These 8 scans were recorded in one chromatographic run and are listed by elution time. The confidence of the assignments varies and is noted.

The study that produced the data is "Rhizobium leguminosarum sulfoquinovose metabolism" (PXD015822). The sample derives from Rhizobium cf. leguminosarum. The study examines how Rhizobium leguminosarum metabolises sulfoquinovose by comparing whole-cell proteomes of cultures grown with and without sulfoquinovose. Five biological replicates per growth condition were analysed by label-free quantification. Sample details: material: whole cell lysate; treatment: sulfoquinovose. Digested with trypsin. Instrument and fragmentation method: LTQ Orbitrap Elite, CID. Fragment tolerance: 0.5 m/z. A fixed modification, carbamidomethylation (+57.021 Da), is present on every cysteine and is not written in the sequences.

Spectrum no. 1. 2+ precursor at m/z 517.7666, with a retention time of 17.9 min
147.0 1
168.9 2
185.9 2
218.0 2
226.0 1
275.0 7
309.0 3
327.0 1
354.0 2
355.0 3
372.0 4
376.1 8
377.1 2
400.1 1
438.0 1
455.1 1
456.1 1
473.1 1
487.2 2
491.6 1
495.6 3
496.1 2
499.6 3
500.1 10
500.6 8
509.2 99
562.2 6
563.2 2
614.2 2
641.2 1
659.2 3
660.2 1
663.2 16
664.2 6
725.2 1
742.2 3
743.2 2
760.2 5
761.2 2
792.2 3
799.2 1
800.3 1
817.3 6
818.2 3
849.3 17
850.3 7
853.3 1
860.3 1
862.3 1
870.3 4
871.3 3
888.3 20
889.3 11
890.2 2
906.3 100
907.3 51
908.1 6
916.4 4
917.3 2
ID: KGGETWTGAK - confident, 99%
Marked peaks:
y9	906.3
y9 M+1	907.3
b9	888.3
y8	849.3
y6	663.2
y4	376.1
y3	275.0
y8 M+1	850.3
y5	562.2
y6 M+1	664.2
b8	817.3
b7	760.2
b9-H2O	870.3
b4	372.0
b7-H2O	742.2
b6	659.2
b4-NH3	355.0
y7	792.2
b8 M+1	818.2
b7 M+1	761.2
y5 M+1	563.2
y4 M+1	377.1
b5	473.1
b6 M+1	660.2

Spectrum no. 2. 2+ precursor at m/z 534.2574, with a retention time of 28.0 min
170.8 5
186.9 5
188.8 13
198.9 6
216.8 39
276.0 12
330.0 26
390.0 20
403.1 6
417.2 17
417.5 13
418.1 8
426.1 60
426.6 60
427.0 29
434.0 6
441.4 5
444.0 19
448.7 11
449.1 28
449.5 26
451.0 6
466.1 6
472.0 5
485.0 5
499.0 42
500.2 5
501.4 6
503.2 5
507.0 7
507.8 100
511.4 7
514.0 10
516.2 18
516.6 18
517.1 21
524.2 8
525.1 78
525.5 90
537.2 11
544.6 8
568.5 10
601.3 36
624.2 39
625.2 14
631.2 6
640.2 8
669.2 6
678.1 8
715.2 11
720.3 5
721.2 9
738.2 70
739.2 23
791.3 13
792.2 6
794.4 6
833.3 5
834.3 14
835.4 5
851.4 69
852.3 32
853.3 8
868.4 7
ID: SELNSFNTR - confident, 99%
Marked peaks:
p-H2O++	525.5
y6	738.2
y7	851.4
y7++	426.6
b2	216.8
y5	624.2
y7 M+1	852.3
b3	330.0
y6 M+1	739.2
y3	390.0
b4	444.0
y5 M+1	625.2
y7-NH3	834.3
a2	188.8
y2	276.0
y4	537.2
b5-NH3	514.0
y6-NH3	721.2
b6	678.1
b2-H2O	198.9
b7	792.2
y6-H2O	720.3
y7-NH3 M+1	835.4
y7-H2O	833.3
a5	503.2

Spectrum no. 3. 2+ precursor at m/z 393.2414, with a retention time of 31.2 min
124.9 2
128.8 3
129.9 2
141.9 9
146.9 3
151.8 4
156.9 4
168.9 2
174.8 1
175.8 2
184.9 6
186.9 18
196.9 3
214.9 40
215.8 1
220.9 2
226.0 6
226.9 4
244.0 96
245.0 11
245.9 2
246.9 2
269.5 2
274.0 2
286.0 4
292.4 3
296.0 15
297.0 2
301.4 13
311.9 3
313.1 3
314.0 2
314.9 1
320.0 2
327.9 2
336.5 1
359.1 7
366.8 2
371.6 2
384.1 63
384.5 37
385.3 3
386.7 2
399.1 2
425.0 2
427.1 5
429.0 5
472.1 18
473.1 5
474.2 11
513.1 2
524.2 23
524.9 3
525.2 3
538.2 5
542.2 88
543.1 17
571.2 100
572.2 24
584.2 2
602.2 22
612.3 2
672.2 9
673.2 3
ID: LTVIDPK - confident, 99%
Marked peaks:
y5	571.2
y2	244.0
b5	542.2
p-H2O++	384.1
b2	214.9
y5 M+1	572.2
b5-H2O	524.2
a2	186.9
y4	472.1
b5 M+1	543.1
b3-H2O	296.0
y6	672.2
y3	359.1
y2-H2O	226.0
b4	427.1
y4 M+1	473.1
y1	146.9
y6 M+1	673.2
b2-H2O	196.9

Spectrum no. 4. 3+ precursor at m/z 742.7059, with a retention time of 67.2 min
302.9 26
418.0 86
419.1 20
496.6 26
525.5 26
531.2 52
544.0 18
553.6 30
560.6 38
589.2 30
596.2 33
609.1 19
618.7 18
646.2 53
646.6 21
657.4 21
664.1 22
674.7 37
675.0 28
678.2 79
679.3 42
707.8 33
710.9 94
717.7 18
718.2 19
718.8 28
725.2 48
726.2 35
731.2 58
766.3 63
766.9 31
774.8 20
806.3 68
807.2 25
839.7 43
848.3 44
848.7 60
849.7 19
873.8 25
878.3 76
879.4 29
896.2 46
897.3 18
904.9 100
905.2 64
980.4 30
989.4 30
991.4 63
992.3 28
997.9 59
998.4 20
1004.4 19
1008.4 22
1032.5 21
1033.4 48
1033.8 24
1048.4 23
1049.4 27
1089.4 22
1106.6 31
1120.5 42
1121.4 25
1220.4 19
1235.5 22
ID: VVAKSM(+15.99)RM(+15.99)GGADNIYIDPTR - tentative, 45%
Marked peaks:
y8	991.4
y12++	646.2
b11	1120.5
b11++	560.6
y9	1106.6
y10++	589.2
y8 M+1	992.3
b10	1049.4
y8++ or b9++	496.6
b10++	525.5
b11 M+1	1121.4
b12	1235.5
b12++ or b17+++	618.7

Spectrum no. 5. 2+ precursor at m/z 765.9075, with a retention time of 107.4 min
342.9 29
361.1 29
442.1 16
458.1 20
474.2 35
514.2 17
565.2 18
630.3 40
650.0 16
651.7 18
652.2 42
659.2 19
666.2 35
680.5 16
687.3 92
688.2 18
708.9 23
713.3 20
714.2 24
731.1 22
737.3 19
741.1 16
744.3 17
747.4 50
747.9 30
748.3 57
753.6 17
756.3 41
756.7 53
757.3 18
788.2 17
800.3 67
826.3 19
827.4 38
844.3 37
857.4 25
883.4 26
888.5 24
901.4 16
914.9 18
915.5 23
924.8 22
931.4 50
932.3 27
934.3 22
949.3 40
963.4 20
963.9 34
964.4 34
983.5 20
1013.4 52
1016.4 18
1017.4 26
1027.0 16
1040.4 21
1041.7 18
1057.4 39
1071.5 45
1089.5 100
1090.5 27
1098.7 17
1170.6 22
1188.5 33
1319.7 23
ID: DNLVGTMIGGVIWR - confident, 99%
Marked peaks:
y10	1089.5
y6	687.3
y7	800.3
p-H2O++	756.7
y8	931.4
y5	630.3
b11	1057.4
b8	844.3
y3	474.2
y11	1188.5
y2	361.1
y8 M+1	932.3
y10 M+1	1090.5
b9-H2O	883.4
b7-NH3	714.2
b12 or y11-H2O	1170.6
b7	731.1
b11-NH3	1040.4
b7-H2O	713.3
b8-H2O	826.3
y6 M+1	688.2
b9	901.4
b4	442.1

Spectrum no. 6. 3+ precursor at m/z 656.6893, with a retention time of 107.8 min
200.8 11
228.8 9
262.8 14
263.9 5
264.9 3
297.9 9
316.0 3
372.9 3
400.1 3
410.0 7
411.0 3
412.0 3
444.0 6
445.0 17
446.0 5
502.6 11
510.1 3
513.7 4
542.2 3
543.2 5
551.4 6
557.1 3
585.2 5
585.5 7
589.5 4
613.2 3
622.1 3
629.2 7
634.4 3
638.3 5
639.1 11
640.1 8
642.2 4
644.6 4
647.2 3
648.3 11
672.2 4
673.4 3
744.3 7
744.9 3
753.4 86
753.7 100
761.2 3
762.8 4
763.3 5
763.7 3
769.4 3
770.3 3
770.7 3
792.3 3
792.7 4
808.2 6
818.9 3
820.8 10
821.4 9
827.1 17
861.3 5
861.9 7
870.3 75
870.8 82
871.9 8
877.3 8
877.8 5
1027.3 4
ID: DISFPIPIHYLDLATPR - confident, 99%
Marked peaks:
y13++	753.7
y15++	870.8
y14++	827.1
y11++	648.3
y13+++ or b9-NH3++	502.6
b7	770.3

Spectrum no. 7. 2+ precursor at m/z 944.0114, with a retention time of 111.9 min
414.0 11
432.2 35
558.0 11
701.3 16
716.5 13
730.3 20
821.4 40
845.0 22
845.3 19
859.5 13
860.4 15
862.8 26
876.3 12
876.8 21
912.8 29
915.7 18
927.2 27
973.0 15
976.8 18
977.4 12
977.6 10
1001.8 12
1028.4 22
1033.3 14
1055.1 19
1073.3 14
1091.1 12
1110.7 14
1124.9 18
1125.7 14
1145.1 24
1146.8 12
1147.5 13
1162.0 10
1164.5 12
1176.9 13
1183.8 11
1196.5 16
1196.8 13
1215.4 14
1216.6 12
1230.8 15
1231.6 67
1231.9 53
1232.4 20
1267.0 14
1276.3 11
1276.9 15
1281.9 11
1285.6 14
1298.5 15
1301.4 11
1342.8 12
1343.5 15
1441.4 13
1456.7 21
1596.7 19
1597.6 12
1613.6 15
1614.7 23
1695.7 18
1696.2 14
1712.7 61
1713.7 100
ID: STVLTAVEQVENALSAVR - fairly confident, 90%
Marked peaks:
b17	1712.7
y4	432.2
b10	1028.4
y7	730.3
b16-NH3	1596.7
b17-NH3	1695.7
b16	1613.6
y11	1215.4
y8	859.5
y11 M+1	1216.6
b16-NH3 M+1	1597.6

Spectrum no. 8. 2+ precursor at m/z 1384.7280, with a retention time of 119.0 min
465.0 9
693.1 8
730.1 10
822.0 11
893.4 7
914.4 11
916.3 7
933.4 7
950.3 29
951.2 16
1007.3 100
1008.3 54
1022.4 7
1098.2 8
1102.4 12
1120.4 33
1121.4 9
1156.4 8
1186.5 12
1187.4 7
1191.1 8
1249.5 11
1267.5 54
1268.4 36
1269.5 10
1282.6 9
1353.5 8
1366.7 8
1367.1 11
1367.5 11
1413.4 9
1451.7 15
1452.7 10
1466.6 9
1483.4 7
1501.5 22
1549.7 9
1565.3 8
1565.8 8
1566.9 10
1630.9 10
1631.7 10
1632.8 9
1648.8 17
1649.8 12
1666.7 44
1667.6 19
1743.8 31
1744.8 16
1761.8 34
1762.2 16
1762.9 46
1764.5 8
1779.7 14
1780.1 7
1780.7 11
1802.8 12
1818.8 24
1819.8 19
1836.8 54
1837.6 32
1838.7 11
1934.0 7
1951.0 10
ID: ALASVFETLGLTNALFIGGAELDGNFK - confident, 99%
Marked peaks:
y10	1007.3
y10 M+1	1008.3
y18	1836.8
y12	1267.5
y16	1666.7
y12 M+1	1268.4
b17	1761.8
y11	1120.4
y18 M+1	1837.6
b17-H2O	1743.8
y9	950.3
b18	1818.8
b15	1501.5
y16 M+1	1667.6
b16	1648.8
y9 M+1	951.2
y14	1451.7
y17	1779.7
b11	1102.4
b12-NH3	1186.5
b16 M+1	1649.8
b9-H2O	914.4
y12-H2O	1249.5
y14 M+1	1452.7
y11 M+1	1121.4
y4	465.0
y6	693.1
y15	1565.8
y9-NH3	933.4
y8	893.4
b12-NH3 M+1	1187.4